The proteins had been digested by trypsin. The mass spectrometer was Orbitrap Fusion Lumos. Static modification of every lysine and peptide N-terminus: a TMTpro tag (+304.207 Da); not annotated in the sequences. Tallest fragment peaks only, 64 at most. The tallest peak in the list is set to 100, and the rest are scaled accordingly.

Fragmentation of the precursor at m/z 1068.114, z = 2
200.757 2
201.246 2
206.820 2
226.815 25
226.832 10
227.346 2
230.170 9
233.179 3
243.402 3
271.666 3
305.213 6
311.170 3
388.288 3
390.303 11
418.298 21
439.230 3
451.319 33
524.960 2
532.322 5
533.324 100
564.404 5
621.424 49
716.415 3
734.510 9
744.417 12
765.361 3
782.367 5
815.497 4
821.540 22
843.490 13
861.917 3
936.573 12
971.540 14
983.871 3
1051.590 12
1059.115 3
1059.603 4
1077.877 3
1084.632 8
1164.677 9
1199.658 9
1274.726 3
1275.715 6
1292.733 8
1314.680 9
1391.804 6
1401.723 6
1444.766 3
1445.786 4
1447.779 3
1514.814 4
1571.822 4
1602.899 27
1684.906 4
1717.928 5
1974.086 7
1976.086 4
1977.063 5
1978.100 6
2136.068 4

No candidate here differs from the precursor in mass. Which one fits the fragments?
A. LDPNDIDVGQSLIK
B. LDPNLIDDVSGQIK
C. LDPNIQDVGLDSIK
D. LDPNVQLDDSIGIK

Answer: D, LDPNVQLDDSIGIK.

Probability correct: 99%
Fragment matches:
m/z 305.21: whole tag
m/z 311.17: PNV internal
m/z 390.30: a(1)
m/z 418.30: b(1)
m/z 439.23: PNVQ internal
m/z 451.32: y(1)
m/z 533.32: b(2)
m/z 564.40: y(2)
m/z 621.42: y(3)
m/z 734.51: y(4)
m/z 744.42: b(4)
m/z 815.50: a(5)
m/z 821.54: y(5)
m/z 843.49: b(5)
m/z 936.57: y(6)
m/z 971.54: b(6)
m/z 1051.59: y(7)
m/z 1059.12: prec-H2O 2+
m/z 1059.60: prec-NH3 2+
m/z 1084.63: b(7)
m/z 1164.68: y(8)
m/z 1199.66: b(8)
m/z 1274.73: y(9)-H2O
m/z 1275.72: y(9)-NH3
m/z 1292.73: y(9)
m/z 1314.68: b(9)
m/z 1391.80: y(10)
m/z 1401.72: b(10)
m/z 1571.82: b(12)
m/z 1602.90: y(12)
m/z 1684.91: b(13)
m/z 1717.93: y(13)